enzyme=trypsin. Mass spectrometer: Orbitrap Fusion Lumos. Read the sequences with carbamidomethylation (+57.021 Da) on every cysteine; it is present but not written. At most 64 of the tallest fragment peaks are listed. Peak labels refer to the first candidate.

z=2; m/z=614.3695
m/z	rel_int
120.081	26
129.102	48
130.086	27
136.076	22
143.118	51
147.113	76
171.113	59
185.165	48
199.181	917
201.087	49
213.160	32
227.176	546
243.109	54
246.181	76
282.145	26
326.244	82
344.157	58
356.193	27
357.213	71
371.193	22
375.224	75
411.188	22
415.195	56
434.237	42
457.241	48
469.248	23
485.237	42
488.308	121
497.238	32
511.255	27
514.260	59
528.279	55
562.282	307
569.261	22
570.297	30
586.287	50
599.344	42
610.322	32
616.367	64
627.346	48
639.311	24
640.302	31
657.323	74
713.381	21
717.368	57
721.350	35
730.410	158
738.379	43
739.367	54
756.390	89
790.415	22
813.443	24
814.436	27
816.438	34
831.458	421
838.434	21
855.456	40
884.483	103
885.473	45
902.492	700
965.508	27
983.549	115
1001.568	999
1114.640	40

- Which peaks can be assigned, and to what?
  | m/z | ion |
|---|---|
| 147.113 | y1 +K |
| 246.181 | y2 +V |
| 375.224 | y3 +E |
| 488.308 | y4 +L |
| 616.367 | y5 +Q |
| 730.410 | y6 +N |
| 831.458 | y7 +T |
| 902.492 | y8 +A |
| 1001.568 | y9 +V |
| 1114.640 | y10 +I |
| 227.176 | b2 +LI |
| 326.244 | b3 +V |
| 129.102 | y1-H2O |
| 130.086 | y1-NH3 |
| 357.213 | y3-H2O |
| 599.344 | y5-NH3 |
| 713.381 | y6-NH3 |
| 813.443 | y7-H2O |
| 814.436 | y7-NH3 |
| 884.483 | y8-H2O |
| 885.473 | y8-NH3 |
| 983.549 | y9-H2O |
| 199.181 | a2 |
| 143.118 | internal VA-CO |
| 171.113 | internal VA |
| 185.165 | internal IV-CO |
| 213.160 | internal IV |
| 243.109 | internal NQ |
| 344.157 | internal TNQ |
| 356.193 | internal NQL |
| 371.193 | internal QLE |
| 415.195 | internal ATNQ |
| 457.241 | internal TNQL |
| 485.237 | internal NQLE |

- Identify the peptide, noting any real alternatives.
  LIVATNQLEVK, secure

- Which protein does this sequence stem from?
  L-2-hydroxyglutarate dehydrogenase, mitochondrial (g.32141, A0A1B6GLC0, Cuerna arida), residues 131 to 141.

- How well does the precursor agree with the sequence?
  Theory gives m/z 614.3690; the error is then +0.8 ppm.

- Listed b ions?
  b2 and b3.